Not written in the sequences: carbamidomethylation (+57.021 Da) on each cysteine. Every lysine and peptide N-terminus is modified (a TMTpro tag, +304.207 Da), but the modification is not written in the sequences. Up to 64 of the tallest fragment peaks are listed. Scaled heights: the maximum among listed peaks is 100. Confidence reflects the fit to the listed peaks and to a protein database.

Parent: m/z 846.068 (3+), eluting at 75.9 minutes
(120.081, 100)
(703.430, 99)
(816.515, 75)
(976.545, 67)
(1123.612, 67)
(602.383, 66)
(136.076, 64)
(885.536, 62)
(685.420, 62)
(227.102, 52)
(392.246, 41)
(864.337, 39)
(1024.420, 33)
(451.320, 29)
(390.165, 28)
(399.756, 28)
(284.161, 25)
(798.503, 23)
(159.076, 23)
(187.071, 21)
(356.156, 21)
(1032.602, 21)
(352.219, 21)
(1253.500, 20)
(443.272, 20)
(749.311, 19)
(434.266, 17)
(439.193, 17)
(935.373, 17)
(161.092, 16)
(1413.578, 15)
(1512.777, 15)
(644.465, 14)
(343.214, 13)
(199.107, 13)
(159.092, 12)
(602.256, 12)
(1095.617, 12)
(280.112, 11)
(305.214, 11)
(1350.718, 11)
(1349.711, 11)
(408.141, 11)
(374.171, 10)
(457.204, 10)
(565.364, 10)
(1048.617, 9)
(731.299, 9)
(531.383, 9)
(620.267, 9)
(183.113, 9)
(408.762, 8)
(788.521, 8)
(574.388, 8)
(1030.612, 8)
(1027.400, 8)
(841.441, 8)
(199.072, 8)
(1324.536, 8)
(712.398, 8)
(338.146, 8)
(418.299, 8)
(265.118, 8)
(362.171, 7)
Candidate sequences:
- SPLTICFPEYPGSNTYEDAA 90%
PTMs: only the fixed ones
Bond coverage: 9 of 19
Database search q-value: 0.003
Organism: Mus musculus
Measured neutral mass: 2535.182 Da
Peptide ends: one end was not made by the enzyme
Order not shown by the fragments: P2-L3, P8-E9, P11-D18
Assigned peaks: {"imm(F)": 120.081, "imm(Y)": 136.076, "int DA-CO": 159.076, "y2+": 161.092, "int DA": 187.071, "int PE-CO": 199.107, "int PE": 227.102, "int TY": 265.118, "whole tag": 305.214, "int PGSN": 356.156, "int FPE": 374.171, "int PEY": 390.165, "b1+": 392.246, "int YED": 408.141, "int PGSNT": 457.204, "a3+": 574.388, "b3+": 602.383, "int PGSNTY": 620.267, "b4-H2O+": 685.420, "b4+": 703.430, "a5+": 788.521, "b5-H2O+": 798.503, "b5+": 816.515, "b6+": 976.545, "y10+": 1024.420, "a7+": 1095.617, "b7+": 1123.612, "b9+": 1349.711, "b9+ iso1": 1350.718, "y13+": 1413.578, "b10+": 1512.777}

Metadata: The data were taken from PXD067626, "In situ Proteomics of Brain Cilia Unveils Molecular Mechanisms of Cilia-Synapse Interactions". The biological source of the sample is Mus musculus. Recorded for this sample: extract: streptavidin-enriched biotinylated proteins. The digesting enzyme was trypsin. How were the ions fragmented? By HCD.